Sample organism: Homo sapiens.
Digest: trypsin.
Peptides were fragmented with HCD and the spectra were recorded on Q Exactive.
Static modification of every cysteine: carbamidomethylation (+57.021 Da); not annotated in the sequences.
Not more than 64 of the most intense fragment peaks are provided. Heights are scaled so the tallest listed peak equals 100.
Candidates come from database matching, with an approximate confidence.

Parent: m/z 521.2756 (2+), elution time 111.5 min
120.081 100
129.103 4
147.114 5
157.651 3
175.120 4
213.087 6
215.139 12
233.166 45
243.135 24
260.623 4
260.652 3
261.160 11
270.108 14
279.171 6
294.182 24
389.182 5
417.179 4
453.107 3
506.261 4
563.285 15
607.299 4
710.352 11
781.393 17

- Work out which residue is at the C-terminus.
  K (lysine).

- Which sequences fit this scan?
  FLAFGPDFK (prob. 99%)

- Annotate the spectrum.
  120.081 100 immonium F
129.103 4 y1-H2O
147.114 5 y1
157.651 3 unknown
175.120 4 unknown
213.087 6 int PD
215.139 12 unknown
233.166 45 a2
243.135 24 unknown
260.623 4 unknown
260.652 3 unknown
261.160 11 b2
270.108 14 int GPD
279.171 6 unknown
294.182 24 y2
389.182 5 unknown
417.179 4 int FGPD
453.107 3 unknown
506.261 4 y4
563.285 15 y5
607.299 4 unknown
710.352 11 y6
781.393 17 y7